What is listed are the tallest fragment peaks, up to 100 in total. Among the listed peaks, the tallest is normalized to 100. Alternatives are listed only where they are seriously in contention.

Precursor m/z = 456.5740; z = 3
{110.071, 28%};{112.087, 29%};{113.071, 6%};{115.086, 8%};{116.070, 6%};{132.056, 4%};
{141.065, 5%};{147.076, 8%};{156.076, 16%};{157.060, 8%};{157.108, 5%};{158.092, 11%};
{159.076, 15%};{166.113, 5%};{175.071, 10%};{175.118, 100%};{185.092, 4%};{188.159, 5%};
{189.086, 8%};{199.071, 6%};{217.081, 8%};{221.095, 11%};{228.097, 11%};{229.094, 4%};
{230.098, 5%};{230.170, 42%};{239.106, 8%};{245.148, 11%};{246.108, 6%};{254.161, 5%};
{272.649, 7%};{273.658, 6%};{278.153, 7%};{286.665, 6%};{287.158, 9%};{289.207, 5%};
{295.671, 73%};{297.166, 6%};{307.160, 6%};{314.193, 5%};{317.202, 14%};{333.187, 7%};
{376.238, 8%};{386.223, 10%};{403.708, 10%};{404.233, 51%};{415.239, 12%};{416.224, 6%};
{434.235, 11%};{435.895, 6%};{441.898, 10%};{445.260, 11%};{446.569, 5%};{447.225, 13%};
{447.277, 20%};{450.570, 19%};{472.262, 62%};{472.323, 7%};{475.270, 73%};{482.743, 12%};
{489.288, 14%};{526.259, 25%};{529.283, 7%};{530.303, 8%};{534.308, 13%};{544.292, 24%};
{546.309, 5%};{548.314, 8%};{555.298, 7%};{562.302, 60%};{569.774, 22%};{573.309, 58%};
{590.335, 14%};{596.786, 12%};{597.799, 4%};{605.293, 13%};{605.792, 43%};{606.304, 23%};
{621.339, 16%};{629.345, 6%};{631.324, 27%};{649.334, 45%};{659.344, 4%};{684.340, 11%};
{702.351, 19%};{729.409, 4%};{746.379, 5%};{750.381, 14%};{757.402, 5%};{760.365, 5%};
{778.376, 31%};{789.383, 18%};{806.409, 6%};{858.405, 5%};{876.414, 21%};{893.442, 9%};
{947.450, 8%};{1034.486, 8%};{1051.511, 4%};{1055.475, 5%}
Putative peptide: (+229.16)-SSASSETGTRR
Confidence: 0.99
Next best: none
Calculated mass: 1366.7004 Da
Error: -0.1 ppm
Cleavages seen: 9 of 10
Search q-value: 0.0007
Source protein: Scaffold attachment factor B1 (SAFB, Q15424)
Species: Homo sapiens
Observed mass: 1366.700 Da
Cleavage: one end was not made by the enzyme
Annotation: 112.087 -> imm(R-NH3), 141.065 -> int. SA-H2O, 147.076 -> int. SS-CO, 157.060 -> int. SS-H2O, 157.108 -> y1-H2O, 158.092 -> y1-NH3, 159.076 -> int. SA, 166.113 -> y2++, 175.071 -> int. SS, 175.118 -> y1, 189.086 -> int. SE-CO, 199.071 -> int. SE-H2O, 217.081 -> int. SE, 228.097 -> int. SAS-H2O, 230.170 -> intact tag, 245.148 -> y4++, 246.108 -> int. SAS, 286.665 -> y5-H2O++, 287.158 -> y5-NH3++, 289.207 -> a1, 295.671 -> y5++, 314.193 -> y2-NH3, 317.202 -> b1, 376.238 -> a2, 386.223 -> b2-H2O, 403.708 -> y7++, 404.233 -> b2, 415.239 -> y3-NH3, 416.224 -> int. TGTR, 447.225 -> y8++, 447.277 -> a3, 450.570 -> precursor-H2O+++, 472.262 -> y4-NH3, 475.270 -> b3, 482.743 -> y9++, 489.288 -> y4, 526.259 -> y10++, 534.308 -> a4, 544.292 -> b4-H2O, 562.302 -> b4, 573.309 -> y5-NH3, 590.335 -> y5, 621.339 -> a5, 631.324 -> b5-H2O, 649.334 -> b5, 702.351 -> y6-NH3, 750.381 -> a6, 760.365 -> b6-H2O, 778.376 -> b6, 789.383 -> y7-NH3, 806.409 -> y7, 876.414 -> y8-NH3, 893.442 -> y8, 947.450 -> y9-NH3, 1034.486 -> y10-NH3, 1051.511 -> y10

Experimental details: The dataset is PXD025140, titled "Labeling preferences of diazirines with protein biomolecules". This one is from Homo sapiens. The sample: strain: SK-N-SH; material: cells; extract: streptavidin enrichment of probe-labelled proteins, tryptic peptides; fraction: fraction 1. Protein digestion was performed with trypsin. The instrument in this experiment was Orbitrap Fusion; ions were fragmented by HCD.